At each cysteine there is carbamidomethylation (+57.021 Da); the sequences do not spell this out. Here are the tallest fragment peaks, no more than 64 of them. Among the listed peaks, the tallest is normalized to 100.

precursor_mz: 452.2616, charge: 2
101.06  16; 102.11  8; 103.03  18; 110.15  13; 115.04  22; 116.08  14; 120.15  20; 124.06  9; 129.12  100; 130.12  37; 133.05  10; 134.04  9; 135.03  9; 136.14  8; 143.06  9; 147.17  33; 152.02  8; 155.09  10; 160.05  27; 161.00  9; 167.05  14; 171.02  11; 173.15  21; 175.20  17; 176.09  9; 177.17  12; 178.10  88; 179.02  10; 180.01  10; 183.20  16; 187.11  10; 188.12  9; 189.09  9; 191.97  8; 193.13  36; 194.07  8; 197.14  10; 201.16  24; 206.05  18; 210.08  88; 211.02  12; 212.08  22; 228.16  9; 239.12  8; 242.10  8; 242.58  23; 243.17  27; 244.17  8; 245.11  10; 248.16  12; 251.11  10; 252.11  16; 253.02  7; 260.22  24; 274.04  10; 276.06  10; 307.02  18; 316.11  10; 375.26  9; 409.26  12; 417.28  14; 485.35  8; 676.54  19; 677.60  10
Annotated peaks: y1-H2O (129.12); b2-H2O (210.08); y1 (147.17); y2 (260.22); y6 (676.54); a1 (101.06); y6 M+1 (677.60); b2 (228.16); y3 (375.26)
Sequences that fit:
* KVTAEDLK 98%
Modified residues: none
Formula: C39H70N10O14
Mass error: +1.5 ppm
Bond coverage: 4 of 7
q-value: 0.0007
Precursor neutral mass: 902.509 Da

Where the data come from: Peptides were generated by digestion with trypsin. Fragmentation mode: HCD. MS2 resolution: low (0.5 m/z tolerance).